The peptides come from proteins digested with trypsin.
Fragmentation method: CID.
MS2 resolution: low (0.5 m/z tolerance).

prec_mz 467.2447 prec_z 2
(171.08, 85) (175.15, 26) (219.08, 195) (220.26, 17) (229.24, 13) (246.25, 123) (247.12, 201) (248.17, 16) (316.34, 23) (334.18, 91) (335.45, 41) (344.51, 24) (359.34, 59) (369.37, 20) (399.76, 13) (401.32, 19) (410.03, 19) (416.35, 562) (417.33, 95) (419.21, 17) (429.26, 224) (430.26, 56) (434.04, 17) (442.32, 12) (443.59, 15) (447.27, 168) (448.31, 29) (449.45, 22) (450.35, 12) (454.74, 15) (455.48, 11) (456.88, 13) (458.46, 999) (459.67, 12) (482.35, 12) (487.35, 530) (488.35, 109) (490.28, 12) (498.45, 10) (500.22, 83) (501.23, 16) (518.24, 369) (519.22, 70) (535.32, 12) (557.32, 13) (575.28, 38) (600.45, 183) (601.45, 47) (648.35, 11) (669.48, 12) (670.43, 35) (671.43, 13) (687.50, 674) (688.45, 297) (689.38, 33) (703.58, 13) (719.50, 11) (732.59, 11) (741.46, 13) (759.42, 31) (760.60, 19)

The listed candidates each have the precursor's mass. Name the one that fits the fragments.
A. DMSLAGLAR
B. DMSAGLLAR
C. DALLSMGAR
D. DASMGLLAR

Selected: A, DMSLAGLAR.

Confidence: very strong, 99%
Explained peaks:
175.15 → y_1
219.08 → a_2
246.25 → y_2
247.12 → b_2
334.18 → b_3
344.51 → y_7^2
359.34 → y_3
416.35 → y_4
417.33 → y_4 13C
429.26 → b_4-H2O
447.27 → b_4
448.31 → b_4 13C
458.46 → parent-H2O^2
487.35 → y_5
488.35 → y_5 13C
500.22 → b_5-H2O
501.23 → b_5-H2O 13C
518.24 → b_5
519.22 → b_5 13C
575.28 → b_6
600.45 → y_6
601.45 → y_6 13C
687.50 → y_7
688.45 → b_7
689.38 → b_7 13C
759.42 → b_8
760.60 → b_8 13C